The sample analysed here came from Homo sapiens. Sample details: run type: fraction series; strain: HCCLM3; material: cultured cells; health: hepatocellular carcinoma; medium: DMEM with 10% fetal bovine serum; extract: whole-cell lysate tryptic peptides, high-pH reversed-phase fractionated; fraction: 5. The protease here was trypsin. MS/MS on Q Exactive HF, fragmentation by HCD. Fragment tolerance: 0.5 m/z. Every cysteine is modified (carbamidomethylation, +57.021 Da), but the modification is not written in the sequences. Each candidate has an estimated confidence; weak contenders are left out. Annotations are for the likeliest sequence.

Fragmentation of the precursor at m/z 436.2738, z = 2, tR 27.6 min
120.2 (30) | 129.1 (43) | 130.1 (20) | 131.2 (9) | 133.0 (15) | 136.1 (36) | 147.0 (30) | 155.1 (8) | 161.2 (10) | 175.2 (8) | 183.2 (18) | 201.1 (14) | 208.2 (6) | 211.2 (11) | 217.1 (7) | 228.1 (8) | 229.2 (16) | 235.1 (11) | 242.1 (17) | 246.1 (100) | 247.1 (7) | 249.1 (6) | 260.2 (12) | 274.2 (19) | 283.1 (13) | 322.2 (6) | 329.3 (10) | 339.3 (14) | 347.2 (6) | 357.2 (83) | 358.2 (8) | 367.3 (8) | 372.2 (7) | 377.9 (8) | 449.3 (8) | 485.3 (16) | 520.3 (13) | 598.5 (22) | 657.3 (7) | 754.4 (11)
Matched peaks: y1-H2O at 129.1, a1 at 133.0, y1 at 147.0, y2-H2O at 242.1, a2 at 246.1, y2 at 260.2, b2 at 274.2, y3-H2O at 339.3, y3 at 357.2, y3 M+1 at 358.2, y4 at 485.3, y5 at 598.5
Best match: CILKPLK
Reliability: 99%
Chemical formula: C40H74N10O9S | Calculated mass: 870.5361 Da | Precursor mass error: -3.5 ppm | Share of listed intensity explained: 54% | Source protein: Ras and Rab interactor 2 (RIN2, Q8WYP3) | Taxon: Homo sapiens | Order not shown by the fragments: C1-I2